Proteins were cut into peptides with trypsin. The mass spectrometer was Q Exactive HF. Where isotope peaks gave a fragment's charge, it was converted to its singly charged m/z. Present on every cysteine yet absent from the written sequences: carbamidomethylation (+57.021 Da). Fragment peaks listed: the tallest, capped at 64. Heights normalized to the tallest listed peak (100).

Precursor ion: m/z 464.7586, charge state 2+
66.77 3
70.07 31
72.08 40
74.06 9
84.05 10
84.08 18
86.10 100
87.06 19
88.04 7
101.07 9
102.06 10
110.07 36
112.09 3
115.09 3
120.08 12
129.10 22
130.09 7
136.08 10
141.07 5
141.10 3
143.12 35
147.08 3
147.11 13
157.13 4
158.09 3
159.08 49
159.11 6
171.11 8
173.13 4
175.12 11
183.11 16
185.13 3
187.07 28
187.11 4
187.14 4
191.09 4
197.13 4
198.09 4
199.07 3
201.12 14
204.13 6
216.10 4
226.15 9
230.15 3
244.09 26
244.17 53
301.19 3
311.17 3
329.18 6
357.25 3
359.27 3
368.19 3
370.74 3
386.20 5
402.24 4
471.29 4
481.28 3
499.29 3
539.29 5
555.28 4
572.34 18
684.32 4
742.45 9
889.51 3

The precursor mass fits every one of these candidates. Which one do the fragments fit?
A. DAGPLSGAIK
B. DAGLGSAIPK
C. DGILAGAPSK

Answer B: DAGLGSAIPK.

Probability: 99%
Annotation: 86.10 [immonium L/I]; 244.17 [y2]; 159.08 [a2]; 143.12 [internal GL-CO]; 70.07 [immonium P]; 187.07 [b2]; 244.09 [b3]; 129.10 [y1-H2O]; 572.34 [y6]; 84.08 [immonium K-NH3]; 147.11 [y1]; 742.45 [y8]; 226.15 [y2-H2O]; 171.11 [internal GL]; 88.04 [a1]; 130.09 [y1-NH3]; 329.18 [internal LGSA]; 216.10 [a3]; 157.13 [internal AI-CO]; 185.13 [internal AI]; 357.25 [y3]